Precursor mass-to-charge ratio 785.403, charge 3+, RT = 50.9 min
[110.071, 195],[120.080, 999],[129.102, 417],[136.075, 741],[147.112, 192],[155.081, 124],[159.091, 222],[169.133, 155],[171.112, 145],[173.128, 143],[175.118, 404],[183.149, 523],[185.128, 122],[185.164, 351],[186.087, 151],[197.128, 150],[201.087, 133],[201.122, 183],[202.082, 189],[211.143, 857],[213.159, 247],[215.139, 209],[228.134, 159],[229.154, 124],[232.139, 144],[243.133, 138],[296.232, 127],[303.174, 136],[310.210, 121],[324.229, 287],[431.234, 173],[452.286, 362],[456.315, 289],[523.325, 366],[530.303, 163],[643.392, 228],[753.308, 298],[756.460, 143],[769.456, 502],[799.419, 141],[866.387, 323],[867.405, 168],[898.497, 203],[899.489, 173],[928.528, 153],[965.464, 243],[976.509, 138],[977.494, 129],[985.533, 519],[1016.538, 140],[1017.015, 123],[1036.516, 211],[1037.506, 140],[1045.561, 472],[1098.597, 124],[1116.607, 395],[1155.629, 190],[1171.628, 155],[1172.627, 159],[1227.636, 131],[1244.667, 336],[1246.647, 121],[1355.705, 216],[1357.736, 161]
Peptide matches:
1. HDTVGQDLVAM(ox)SVNDILVQGAR (strong, 90%)
PTMs: oxidation on M11 | Molecular formula: C98H164N30O35S | Calculated monoisotopic mass: 2353.1696 Da | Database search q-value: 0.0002 | Residues whose order the peaks leave open: H1-D7, S12-V13, N14-D15, G20-A21
Fragment assignments: y9 (985.533), y1 (175.118), b8 (866.387), b7 (753.308), b9 (965.464), y6 (643.392), b10 (1036.516), Imm-H (110.071), y4 (431.234), y5 (530.303), y11 M+1 (1172.627), y11 (1171.628), y7 (756.460), y3 (303.174)

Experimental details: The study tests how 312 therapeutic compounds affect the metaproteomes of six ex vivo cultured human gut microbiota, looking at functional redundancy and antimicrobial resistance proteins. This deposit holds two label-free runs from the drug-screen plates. Experimental condition: organism: human gut metagenome; material: feces (ex vivo cultured gut microbiota). Peptides were generated by digestion with trypsin. Run on Orbitrap Exploris 480, fragmented with HCD.